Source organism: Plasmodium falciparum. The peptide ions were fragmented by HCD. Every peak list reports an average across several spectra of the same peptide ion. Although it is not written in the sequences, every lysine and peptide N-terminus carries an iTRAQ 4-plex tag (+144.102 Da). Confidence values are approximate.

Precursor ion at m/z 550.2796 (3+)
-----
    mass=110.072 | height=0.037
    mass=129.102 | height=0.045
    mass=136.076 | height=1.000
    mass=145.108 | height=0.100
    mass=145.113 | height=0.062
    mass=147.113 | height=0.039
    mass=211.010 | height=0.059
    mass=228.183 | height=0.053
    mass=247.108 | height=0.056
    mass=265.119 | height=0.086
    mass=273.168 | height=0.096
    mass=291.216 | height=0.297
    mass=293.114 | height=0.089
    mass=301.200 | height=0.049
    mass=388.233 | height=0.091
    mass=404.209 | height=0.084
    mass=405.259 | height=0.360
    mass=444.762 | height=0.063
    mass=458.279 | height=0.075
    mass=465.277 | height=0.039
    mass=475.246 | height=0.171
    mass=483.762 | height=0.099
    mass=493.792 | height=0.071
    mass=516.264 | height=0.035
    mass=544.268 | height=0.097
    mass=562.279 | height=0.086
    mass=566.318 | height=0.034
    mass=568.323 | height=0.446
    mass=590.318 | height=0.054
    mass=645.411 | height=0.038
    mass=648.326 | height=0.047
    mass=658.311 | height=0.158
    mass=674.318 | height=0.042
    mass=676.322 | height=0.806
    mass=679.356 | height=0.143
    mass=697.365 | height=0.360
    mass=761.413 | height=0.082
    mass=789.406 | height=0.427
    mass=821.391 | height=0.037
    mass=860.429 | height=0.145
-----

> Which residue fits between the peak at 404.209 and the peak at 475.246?
The gap is 71.037, which matches alanine (A), residue mass 71.037.

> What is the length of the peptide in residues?
It contains 11 residues.

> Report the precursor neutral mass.
By the relation M = (m/z − 1.00728) × 3, M is 1647.817 Da.

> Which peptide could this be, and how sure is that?
QMASNLYEYNK (99%)

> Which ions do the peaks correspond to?
136.076,Imm-Y
145.108,intact tag
265.119,int(YE-CO)
273.168,b1+
291.216,y1+
293.114,int(YE)
388.233,y2-NH3+
404.209,b2+
405.259,y2+
475.246,b3+
562.279,b4+
568.323,y3+
648.326,a5+
658.311,b5-H2O+
676.322,b5+
679.356,y4-H2O+
697.365,y4+
761.413,a6+
789.406,b6+
860.429,y5+

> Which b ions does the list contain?
b1, b2, b3, b4, b5 and b6.

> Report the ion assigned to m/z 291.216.
You are looking at y1+ at m/z 291.216, which corresponds to the last residue (K), charge 1+.